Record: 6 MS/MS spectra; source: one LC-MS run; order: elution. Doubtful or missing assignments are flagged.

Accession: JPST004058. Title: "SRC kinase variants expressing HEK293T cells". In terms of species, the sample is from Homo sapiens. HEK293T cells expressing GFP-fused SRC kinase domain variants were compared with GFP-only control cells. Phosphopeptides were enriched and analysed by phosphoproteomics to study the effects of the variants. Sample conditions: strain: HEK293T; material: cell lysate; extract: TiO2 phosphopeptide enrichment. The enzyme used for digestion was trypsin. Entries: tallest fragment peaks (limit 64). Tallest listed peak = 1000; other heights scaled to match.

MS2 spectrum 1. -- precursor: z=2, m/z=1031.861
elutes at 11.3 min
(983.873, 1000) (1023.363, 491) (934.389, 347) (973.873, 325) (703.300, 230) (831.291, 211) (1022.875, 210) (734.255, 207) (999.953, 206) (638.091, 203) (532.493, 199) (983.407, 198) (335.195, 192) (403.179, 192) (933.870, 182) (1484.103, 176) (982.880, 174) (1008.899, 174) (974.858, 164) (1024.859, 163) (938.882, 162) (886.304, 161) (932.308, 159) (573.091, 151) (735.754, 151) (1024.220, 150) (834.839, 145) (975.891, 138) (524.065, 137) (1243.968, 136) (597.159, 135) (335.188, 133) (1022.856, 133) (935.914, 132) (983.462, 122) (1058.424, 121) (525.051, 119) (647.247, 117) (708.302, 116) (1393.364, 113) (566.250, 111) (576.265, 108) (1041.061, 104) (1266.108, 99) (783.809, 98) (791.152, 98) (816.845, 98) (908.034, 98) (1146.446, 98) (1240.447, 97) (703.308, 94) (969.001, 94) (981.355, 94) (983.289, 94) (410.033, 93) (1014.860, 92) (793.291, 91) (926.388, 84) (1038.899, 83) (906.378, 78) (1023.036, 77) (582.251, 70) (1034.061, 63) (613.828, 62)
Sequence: VTSDYHSGSS(ph)SS(ph)DEETSK, 15%; else VTSDYHSGSSS(ph)S(ph)DEETSK, 15%; else VTSDYHSGSS(ph)S(ph)SDEETSK, 15%; else VTSDYHS(ph)GSSSS(ph)DEETSK, 10%; else none of these, 45%
Localization is not certain.
Matched peaks for the leading candidate:
prec-NH3²⁺ 1023.363
b9 934.389
y3 335.195
b4 403.179
prec-H3PO4²⁺ 982.880
prec-H2O²⁺ 1022.856
y6 708.302
b5 566.250
b6 703.308

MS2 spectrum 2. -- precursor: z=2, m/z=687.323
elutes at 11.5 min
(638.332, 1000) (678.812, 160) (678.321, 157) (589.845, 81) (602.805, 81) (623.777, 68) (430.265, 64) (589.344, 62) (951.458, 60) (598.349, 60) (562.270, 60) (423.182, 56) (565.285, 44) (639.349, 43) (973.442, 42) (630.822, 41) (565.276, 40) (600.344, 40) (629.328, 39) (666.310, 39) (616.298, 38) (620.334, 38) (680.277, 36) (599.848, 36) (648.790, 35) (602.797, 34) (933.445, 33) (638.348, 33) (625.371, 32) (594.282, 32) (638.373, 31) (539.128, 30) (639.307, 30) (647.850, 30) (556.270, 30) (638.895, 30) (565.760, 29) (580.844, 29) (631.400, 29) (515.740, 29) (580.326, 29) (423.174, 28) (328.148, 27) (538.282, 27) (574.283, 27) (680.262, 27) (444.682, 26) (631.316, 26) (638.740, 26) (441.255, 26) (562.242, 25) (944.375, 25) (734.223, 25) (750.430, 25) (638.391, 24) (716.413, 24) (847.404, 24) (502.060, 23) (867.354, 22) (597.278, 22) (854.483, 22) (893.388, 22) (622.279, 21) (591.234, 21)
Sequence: VRS(ph)PTRS(ph)PSVK, 80%; else VRS(ph)PT(ph)RSPSVK, 5%
Localization is not certain.
Matched peaks for the leading candidate:
prec-H3PO4²⁺ 638.332
prec-NH3²⁺ 678.812
prec-H2O²⁺ 678.321
y4 430.265
y8 951.458
b10-H3PO4²⁺ 565.276
y8-H2O 933.445
b9-H3PO4²⁺ 515.740
b3 423.174
b7 944.375

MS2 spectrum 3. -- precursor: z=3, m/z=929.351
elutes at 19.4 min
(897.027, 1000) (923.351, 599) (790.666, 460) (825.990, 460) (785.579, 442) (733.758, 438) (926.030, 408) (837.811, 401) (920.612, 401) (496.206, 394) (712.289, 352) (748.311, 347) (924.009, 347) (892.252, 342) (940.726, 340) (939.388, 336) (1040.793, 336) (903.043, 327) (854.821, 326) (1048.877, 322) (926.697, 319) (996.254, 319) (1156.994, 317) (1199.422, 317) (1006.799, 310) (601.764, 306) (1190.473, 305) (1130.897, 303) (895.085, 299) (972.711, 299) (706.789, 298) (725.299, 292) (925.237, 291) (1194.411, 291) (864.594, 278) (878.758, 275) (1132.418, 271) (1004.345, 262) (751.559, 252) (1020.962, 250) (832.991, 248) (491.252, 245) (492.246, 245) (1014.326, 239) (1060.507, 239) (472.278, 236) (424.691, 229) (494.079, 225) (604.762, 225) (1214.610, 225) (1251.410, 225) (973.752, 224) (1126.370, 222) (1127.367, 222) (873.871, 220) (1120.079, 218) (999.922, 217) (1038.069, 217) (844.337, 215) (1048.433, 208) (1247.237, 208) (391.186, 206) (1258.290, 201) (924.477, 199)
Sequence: SSDVHSSGSSDAHMDAS(ph)GPSDSDMPSR, 45%; else SSDVHSSGSS(ph)DAHMDASGPSDSDMPSR, 5%; else none of these, 50%
Localization is not certain.
Matched peaks for the leading candidate:
prec-H2O³⁺ 923.351
y9²⁺ 496.206
y23²⁺ 1199.422
y22²⁺ 1130.897
b9 844.337
y10 1048.433

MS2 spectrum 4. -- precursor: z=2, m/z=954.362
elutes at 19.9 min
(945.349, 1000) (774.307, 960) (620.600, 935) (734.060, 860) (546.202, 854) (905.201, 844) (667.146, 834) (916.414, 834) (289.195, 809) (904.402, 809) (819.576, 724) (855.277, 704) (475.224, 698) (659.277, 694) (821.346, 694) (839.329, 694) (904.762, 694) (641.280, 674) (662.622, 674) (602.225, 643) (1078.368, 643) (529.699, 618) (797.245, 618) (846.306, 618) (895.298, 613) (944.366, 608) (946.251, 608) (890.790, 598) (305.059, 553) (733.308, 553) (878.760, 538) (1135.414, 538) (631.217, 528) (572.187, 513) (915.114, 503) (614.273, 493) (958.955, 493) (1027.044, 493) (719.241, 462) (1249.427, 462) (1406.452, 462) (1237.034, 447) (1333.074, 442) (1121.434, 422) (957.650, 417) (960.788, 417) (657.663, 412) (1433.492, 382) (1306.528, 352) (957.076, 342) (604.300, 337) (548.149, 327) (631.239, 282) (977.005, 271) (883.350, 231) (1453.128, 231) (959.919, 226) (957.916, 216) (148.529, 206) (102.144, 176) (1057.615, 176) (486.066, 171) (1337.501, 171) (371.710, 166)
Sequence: TEEGEIDY(ph)SAEEGENR, 85%; else none of these, 15%
Matched peaks:
prec-H2O²⁺ 945.349
b7 774.307
b5 546.202
y4 475.224
b6 659.277
b6-H2O 641.280
y6 733.308
y10 1249.427
b12 1433.492

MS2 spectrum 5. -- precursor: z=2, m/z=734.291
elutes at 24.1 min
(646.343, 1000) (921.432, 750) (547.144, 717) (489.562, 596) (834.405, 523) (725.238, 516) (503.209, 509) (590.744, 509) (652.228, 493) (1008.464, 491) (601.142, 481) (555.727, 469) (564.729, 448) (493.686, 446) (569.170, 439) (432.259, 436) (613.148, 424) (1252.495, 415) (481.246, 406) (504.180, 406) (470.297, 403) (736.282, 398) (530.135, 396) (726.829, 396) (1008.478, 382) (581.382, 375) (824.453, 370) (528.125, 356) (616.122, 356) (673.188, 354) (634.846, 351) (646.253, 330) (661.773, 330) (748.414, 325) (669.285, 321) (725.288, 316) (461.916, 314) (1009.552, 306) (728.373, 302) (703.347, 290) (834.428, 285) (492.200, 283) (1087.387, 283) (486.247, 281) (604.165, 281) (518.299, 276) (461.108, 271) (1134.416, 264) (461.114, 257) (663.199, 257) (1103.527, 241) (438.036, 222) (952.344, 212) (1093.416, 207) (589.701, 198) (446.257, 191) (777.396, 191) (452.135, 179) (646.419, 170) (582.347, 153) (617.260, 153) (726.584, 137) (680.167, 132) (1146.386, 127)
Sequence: SEY(ph)SSGMEADIAK, 70%; else S(ph)EYSSGMEADIAK, 30%
Localization is not certain.
Matched peaks for the leading candidate:
y6 646.343
y9 921.432
b4 547.144
y8 834.405
y10 1008.464
b6-H2O 673.188
prec-H2O²⁺ 725.288
y4 446.257
y7 777.396

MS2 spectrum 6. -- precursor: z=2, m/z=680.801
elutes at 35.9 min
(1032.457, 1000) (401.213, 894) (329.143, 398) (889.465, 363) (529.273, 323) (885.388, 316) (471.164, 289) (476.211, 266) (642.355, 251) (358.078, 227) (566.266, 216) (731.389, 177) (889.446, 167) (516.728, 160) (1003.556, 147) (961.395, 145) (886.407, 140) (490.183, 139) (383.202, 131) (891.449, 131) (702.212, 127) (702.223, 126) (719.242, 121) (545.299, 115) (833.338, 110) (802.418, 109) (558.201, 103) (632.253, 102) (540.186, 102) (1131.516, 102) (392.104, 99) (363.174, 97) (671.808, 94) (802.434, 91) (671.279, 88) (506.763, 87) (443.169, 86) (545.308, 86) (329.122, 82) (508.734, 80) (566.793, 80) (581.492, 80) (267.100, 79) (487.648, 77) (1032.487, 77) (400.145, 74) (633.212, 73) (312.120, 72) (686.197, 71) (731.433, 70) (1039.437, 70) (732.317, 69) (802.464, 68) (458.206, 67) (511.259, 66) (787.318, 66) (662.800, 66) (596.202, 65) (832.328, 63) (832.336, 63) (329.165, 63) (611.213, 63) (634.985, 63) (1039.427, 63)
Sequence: NDVFY(ph)LQPER, 99%
Matched peaks:
y7 1032.457
y3 401.213
b3 329.143
y4 529.273
y6 885.388
b4 476.211
y5 642.355
y8²⁺ 566.266
y7²⁺ 516.728
y3-H2O 383.202
b5-NH3 702.212
b5 719.242
y8 1131.516
prec-H2O²⁺ 671.808
b3-NH3 312.120
b4-H2O 458.206
y4-H2O 511.259
b6 832.328
b8-H2O 1039.427